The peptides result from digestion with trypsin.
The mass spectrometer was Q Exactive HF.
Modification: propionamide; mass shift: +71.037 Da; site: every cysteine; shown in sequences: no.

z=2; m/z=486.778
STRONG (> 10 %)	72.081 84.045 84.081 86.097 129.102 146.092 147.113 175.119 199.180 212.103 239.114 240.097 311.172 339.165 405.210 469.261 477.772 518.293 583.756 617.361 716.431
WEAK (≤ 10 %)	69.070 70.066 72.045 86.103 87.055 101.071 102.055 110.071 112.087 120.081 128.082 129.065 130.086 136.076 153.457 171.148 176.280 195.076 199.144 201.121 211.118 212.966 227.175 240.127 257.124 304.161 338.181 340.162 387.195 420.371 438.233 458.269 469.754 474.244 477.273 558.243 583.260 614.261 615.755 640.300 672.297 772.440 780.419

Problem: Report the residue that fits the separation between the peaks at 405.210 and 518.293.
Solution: The spacing of 113.083 matches leucine or isoleucine (L/I), whose residue mass is 113.084.

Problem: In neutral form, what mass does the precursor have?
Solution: It is 971.541 Da, since (m/z − 1.00728) × 2 gives that value.

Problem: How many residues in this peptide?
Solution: 8 residues long.

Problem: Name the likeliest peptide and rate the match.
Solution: QQVVLTER (99%)

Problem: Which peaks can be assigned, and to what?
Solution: 72.08 = Imm-V, 84.05 = Imm-E-H2O, 86.10 = Imm-L/I, 101.07 = a1, 102.06 = Imm-E, 112.09 = Imm-R-NH3, 171.15 = VV-CO internal, 175.12 = y1, 199.14 = VV internal, 239.11 = b2-H2O, 240.10 = b2-NH3, 257.12 = b2, 304.16 = y2, 338.18 = b3-H2O, 339.17 = b3-NH3, 387.20 = y3-H2O, 405.21 = y3, 438.23 = b4-NH3, 477.77 = p-H2O++, 518.29 = y4, 617.36 = y5, 716.43 = y6, 780.42 = b7-H2O

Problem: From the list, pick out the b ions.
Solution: b2.

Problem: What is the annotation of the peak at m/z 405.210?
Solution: m/z 405.210: y3, the last 3 residues (TER), charge 1+.

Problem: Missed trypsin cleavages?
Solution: No missed cleavages.

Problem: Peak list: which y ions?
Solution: y1, y2, y3, y4, y5 and y6.